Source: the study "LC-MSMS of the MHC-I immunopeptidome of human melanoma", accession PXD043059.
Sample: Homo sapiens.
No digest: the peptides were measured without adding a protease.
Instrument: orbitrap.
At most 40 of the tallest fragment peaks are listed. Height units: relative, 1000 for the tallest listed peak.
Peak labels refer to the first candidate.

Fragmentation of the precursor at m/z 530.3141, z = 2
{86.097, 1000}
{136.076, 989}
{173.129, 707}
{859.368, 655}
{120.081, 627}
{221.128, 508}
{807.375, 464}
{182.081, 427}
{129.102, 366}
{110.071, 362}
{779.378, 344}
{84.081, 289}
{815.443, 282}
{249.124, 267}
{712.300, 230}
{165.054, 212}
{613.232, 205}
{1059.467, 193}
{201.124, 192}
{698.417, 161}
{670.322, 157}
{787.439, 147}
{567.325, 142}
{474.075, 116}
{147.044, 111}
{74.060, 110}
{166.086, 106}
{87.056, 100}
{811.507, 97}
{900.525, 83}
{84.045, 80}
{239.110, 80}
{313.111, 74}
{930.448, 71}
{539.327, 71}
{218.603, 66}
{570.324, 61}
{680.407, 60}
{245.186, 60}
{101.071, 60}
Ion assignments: 245.186 (y2); 570.324 (y5); 698.417 (y6); 811.507 (y7); 249.124 (b2); 815.443 (b7); 680.407 (y6-H2O); 74.060 (a1); 221.128 (a2); 84.081 (imm K-NH3); 86.097 (imm L/I); 110.071 (imm H); 120.081 (imm F)
Peptide call: TFIKSTHLL (very high, 99%)
Chemical formula: C50H82N12O13
Theoretical neutral mass: 1058.6124 Da
Share of listed intensity explained: 38%
From protein: Zinc finger protein 264 (ZNF264, O43296)
Protein positions: 239-247
Taxon: Homo sapiens